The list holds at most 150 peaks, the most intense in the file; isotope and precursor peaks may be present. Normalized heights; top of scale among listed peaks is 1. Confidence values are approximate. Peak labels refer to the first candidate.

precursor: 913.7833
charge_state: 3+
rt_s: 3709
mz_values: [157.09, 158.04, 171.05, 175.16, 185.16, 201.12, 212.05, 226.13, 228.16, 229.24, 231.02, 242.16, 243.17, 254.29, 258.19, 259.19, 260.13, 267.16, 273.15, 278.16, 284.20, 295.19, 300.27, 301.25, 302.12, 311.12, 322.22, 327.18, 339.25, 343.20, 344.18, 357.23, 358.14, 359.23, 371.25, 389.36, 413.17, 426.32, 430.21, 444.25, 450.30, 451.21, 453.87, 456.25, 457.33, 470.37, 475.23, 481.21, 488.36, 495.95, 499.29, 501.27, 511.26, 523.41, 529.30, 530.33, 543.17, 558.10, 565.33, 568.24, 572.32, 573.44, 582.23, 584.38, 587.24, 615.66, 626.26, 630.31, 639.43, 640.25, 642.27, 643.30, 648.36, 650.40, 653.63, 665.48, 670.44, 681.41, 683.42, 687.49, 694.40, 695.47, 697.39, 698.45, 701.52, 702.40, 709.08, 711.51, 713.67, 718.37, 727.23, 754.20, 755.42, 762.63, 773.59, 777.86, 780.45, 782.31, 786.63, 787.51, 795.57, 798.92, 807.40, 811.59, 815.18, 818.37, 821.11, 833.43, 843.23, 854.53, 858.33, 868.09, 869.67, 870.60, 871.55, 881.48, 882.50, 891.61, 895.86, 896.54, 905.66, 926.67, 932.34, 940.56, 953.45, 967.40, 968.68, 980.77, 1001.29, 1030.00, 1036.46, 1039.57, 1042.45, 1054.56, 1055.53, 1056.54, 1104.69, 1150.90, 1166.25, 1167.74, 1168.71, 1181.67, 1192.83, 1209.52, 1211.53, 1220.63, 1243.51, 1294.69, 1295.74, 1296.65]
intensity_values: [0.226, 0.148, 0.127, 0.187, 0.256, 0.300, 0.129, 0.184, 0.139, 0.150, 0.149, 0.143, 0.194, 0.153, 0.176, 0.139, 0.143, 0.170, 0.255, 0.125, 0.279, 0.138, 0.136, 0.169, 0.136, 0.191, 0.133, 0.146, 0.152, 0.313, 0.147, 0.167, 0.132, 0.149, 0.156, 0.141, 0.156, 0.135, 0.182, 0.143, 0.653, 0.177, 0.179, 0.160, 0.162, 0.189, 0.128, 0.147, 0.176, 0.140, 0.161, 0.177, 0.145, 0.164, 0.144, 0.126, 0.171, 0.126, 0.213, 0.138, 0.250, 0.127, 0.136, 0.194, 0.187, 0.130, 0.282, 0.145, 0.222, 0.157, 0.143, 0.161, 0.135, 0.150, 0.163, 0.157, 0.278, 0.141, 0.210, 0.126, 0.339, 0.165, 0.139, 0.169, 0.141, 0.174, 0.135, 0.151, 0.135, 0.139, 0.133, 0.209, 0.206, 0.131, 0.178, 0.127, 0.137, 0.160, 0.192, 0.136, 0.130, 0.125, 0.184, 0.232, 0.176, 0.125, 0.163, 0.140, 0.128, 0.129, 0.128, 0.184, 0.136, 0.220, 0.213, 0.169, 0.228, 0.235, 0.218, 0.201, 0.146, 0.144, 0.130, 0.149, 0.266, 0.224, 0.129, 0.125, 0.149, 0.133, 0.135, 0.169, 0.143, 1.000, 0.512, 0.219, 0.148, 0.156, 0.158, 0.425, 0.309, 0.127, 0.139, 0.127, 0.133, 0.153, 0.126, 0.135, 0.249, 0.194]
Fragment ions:
m/z 175.16: y1
m/z 228.16: b3
m/z 322.22: y2
m/z 343.20: b4
m/z 450.30: y4
m/z 451.21: y4 isotope
m/z 456.25: b5
m/z 565.33: y5
m/z 681.41: b7-NH3
m/z 694.40: y6
m/z 695.47: y6 isotope
m/z 698.45: b7
m/z 807.40: y7
m/z 811.59: b8
m/z 1054.56: y9
m/z 1055.53: y9 isotope
m/z 1167.74: b11
m/z 1168.71: b11 isotope
m/z 1295.74: y11
m/z 1296.65: y11 isotope
Candidates, best first:
1. GAVDIKNLQLDYNQISC[+57.0215]IEDGAFR (firm)
PTMs: carbamidomethylation on C17
Formula: C118H187N33O40S
Theoretical neutral mass: 2738.3334 Da
Error: -1.9 ppm
Matched intensity: 22%
Backbone bonds with an ion: 14 of 23
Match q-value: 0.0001
Observed mass: 2738.328 Da
Stretches of unproven order: G1-V3, K6-N7, Q9-D11, Y12-N13, Q14-I15, S16-C17, G21-A22

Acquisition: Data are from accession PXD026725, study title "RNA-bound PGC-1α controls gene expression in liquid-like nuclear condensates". The sample originates from Mus musculus. Protease: trypsin. Fragment tolerance: 0.5 m/z.